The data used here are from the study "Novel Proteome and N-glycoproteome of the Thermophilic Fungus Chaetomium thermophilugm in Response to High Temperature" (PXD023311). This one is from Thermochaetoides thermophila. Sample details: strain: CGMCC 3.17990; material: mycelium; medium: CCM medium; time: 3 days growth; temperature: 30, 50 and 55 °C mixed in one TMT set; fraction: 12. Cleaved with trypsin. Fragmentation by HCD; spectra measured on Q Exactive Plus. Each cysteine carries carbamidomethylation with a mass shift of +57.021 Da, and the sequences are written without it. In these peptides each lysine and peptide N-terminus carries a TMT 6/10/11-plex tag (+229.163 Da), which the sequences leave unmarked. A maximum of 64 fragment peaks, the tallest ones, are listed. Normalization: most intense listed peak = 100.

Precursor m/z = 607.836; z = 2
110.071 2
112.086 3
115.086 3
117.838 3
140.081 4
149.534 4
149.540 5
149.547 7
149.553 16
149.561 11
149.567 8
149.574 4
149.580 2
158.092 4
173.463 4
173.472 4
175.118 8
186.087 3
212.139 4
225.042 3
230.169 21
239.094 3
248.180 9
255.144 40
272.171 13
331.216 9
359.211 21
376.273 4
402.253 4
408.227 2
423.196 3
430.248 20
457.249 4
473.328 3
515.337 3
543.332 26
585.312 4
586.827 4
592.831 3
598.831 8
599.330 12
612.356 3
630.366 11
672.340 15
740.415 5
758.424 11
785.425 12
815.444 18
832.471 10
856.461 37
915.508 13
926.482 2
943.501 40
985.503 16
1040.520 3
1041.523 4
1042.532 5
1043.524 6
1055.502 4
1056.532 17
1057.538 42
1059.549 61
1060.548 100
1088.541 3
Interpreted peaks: 175.118 y1, 272.171 y2, 457.249 y4, 585.312 y5, 672.340 y6, 785.425 y7, 856.461 y8, 359.211 b1, 430.248 b2, 543.332 b3, 630.366 b4, 758.424 b5, 815.444 b6, 943.501 b7, 158.092 y1-NH3, 255.144 y2-NH3, 612.356 b4-H2O, 740.415 b5-H2O, 926.482 b7-NH3, 331.216 a1, 402.253 a2, 515.337 a3, 915.508 a7, 598.831 prec-H2O^2+, 186.087 QG internal, 112.086 imm(R-NH3), 230.169 cleaved tag
Possible peptides:
1. EAISQGQPR | 99%
Modified residues: only the fixed ones
Elemental formula: C48[13C]4H88N15[15N]O17
Explained intensity: 47%
Observed mass: 1213.657 Da
Stretches of unproven order: none